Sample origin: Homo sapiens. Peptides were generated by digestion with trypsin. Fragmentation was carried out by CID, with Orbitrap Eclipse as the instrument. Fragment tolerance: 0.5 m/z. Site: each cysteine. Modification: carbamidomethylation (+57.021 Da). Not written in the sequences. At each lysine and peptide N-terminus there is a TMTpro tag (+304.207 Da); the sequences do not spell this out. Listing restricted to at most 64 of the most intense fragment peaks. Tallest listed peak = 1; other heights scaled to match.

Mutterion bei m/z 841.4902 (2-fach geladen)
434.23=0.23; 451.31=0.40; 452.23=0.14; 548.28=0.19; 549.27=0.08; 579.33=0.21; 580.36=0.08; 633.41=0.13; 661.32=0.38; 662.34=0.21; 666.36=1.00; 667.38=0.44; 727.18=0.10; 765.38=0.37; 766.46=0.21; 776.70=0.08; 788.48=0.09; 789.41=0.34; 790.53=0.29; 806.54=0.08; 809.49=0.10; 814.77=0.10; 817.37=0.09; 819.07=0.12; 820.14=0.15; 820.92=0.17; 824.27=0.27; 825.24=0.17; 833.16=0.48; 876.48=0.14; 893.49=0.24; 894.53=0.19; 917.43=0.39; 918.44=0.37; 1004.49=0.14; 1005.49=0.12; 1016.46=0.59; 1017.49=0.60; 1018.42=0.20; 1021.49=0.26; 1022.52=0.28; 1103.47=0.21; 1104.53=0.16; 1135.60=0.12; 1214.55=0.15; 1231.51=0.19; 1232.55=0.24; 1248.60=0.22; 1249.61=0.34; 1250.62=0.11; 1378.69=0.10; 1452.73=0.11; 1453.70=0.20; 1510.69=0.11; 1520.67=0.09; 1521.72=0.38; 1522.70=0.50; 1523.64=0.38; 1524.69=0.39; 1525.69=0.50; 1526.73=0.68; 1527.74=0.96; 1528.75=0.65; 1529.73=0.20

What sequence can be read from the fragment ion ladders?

With a charge of 2+, the precursor at m/z 841.4902 amounts to 1680.966 Da as a neutral molecule.

From the C-terminus, the y series, with water plus one proton (19.018) as its origin:
y1 451.31: +432.29 = K(+304.21)
y2 579.33: +128.02 = Q
y3 666.36: +87.03 = S
y4 765.38: +99.02 = V
y5 893.49: +128.11 = Q
y6 1021.49: +128.00 = Q
y8 1248.60: +227.11 = a gap that fits A + R, or L/I + N, or Q + V (order open)
Delta (MH+ - last y): 433.37 = E with the terminal +304.21

b series, read from the N-terminus, starting from a proton (1.007):
b1 434.23: +433.22 = E with the terminal +304.21
b2 548.28: +114.05 = N
b3 661.32: +113.04 = L/I
b4 789.41: +128.09 = Q
b5 917.43: +128.02 = Q
b6 1016.46: +99.03 = V
b7 1103.47: +87.01 = S
b8 1231.51: +128.04 = Q
Mass difference, last b ion to MH+ minus H2O: 432.45 = K(+304.21)

The matched peptide is ENIQQVSQK, calculated mass 1680.966 Da. The masses do not tell L from I, so that choice is not read from the ladders.

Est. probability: 0.99
Peak labels:
m/z 434.23: b1
m/z 451.31: y1
m/z 452.23: y1 M+1
m/z 548.28: b2
m/z 549.27: b2 M+1
m/z 579.33: y2
m/z 580.36: y2 M+1
m/z 633.41: a3
m/z 661.32: b3
m/z 662.34: b3 M+1
m/z 666.36: y3
m/z 667.38: y3 M+1
m/z 765.38: y4
m/z 766.46: y4 M+1
m/z 789.41: b4
m/z 876.48: y5-NH3
m/z 893.49: y5
m/z 917.43: b5
m/z 1004.49: y6-NH3
m/z 1016.46: b6
m/z 1021.49: y6
m/z 1103.47: b7
m/z 1104.53: b7 M+1
m/z 1214.55: b8-NH3
m/z 1231.51: b8
m/z 1248.60: y8